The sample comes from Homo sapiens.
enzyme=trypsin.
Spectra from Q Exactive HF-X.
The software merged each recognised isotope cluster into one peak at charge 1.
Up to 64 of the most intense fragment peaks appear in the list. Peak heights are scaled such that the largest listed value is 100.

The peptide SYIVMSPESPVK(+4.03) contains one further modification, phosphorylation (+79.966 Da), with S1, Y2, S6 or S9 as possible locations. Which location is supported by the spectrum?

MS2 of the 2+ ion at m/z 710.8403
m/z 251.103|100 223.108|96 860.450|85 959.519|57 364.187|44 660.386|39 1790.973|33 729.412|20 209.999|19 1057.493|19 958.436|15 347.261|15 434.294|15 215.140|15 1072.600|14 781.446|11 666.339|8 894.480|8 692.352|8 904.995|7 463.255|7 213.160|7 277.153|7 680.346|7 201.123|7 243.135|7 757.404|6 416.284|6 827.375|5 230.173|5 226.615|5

Ion evidence (y4 at 434.294 and y6 at 660.386) fits S6, not S9. Ion(s) b2 at 251.103, b3 at 364.187 and y9 at 1057.493: match for S6, no match for Y2. Ion evidence (b2 at 251.103, b3 at 364.187 and y9 at 1057.493) fits S6, not S1. The peptide is SYIVMS(+79.97)PESPVK(+4.03), with the modification on S6.

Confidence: almost certain
Fragment ions: 251.103 b2; 223.108 a2; 860.450 y8-H3PO4; 959.519 y9-H3PO4; 364.187 b3; 660.386 y6; 729.412 y7-H3PO4; 1057.493 y9; 958.436 y8; 347.261 y3; 434.294 y4; 1072.600 y10-H3PO4; 463.255 b4; 213.160 int. IV; 277.153 int. YI; 416.284 y4-H2O; 827.375 y7